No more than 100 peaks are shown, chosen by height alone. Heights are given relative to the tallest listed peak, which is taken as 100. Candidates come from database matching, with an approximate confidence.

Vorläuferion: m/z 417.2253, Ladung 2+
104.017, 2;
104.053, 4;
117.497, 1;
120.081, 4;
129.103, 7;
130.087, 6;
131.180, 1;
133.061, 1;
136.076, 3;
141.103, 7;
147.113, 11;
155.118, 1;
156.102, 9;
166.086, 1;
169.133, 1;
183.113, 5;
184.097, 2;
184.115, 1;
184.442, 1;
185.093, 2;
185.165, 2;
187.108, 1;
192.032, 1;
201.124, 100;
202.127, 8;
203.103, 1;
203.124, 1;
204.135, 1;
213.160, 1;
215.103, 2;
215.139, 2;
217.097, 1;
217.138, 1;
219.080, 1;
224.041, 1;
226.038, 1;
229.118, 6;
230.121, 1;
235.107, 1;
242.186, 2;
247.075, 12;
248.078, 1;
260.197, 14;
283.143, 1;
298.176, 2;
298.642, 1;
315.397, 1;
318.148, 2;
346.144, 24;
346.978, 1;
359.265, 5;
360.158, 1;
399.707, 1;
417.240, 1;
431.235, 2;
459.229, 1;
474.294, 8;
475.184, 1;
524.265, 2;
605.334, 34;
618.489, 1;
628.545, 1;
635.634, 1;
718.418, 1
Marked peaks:
- a2, 201.124
- y5, 605.334
- int. MDV, 346.144
- y2, 260.197
- int. MD, 247.075
- y1, 147.113
- y4, 474.294
- a2 M+1, 202.127
- y1-H2O, 129.103
- b2, 229.118
- y1-NH3, 130.087
- y3, 359.265
- imm. M, 104.053
- int. VI-CO, 185.165
- int. DV, 215.103
- y2-H2O, 242.186
- int. IMDV, 459.229
- int. MD-CO, 219.080
- int. MD M+1, 248.078
- int. VI, 213.160
- b3, 360.158
- int. DV-CO, 187.108
- y6, 718.418
- b4, 475.184
- b2 M+1, 230.121
Interpretation: DIMDVIK
Certainty: 99%
Mass error: -0.5 ppm
Intensity explained: 81%
Source protein: UDP-N-acetylenolpyruvoylglucosamine reductase (murB, P18579)
Location: 48-54
Organism: Bacillus subtilis
Measured neutral mass: 832.436 Da

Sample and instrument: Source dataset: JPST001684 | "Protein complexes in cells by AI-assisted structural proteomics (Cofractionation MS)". The origin of the sample is Bacillus subtilis subsp. subtilis str. 168. Experimental condition: strain: 168. Proteins were subjected to digestion with trypsin. Data were collected on Q Exactive.